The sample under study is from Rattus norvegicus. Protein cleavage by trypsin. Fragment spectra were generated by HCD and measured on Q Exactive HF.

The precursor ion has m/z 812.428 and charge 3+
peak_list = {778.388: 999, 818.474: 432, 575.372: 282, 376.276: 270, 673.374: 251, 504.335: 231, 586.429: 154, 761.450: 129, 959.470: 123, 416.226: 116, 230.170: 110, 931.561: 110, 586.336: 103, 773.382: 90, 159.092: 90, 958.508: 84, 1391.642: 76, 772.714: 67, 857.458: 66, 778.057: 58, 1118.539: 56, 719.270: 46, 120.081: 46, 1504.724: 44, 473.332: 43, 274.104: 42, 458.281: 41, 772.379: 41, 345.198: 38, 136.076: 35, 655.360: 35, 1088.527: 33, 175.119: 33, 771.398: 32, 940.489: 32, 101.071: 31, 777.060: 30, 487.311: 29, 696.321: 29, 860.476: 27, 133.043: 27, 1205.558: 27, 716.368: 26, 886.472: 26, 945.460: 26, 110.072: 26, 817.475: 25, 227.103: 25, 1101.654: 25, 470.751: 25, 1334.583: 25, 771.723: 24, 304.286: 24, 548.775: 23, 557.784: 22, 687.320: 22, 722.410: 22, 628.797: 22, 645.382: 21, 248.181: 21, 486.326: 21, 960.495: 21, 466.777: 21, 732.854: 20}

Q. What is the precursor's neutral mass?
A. That works out to 2434.262 Da: (m/z − 1.00728) × 3.

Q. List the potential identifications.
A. (tmt)-DLQSPSTC(cam)SEGLLGWAQK(tmt)
ID confidence: near certain
Not ruled out: -

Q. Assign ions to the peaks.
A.
mz,ion
376.276,y1
504.335,y2
575.372,y3
761.450,y4
818.474,y5
931.561,y6
1101.654,y8
345.198,b1
458.281,b2
586.336,b3
673.374,b4
857.458,b6
958.508,b7
1118.539,b8
1205.558,b9
1391.642,b11
1504.724,b12
486.326,y2-H2O
487.311,y2-NH3
655.360,b4-H2O
940.489,b7-H2O
645.382,a4
274.104,int(SEG)
101.071,imm. Q
133.043,imm. C(cam)
159.092,imm. W
230.170,cleaved tag

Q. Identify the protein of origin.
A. Tankyrase 1 binding protein 1 (Tnks1bp1, D3ZF26), residues 704 to 721.

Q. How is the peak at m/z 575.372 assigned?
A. m/z 575.372 is y3: the last 3 residues (AQK), charge 1+.

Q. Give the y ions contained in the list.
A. y1, y2, y3, y4, y5, y6 and y8.

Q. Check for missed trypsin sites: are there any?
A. None were missed.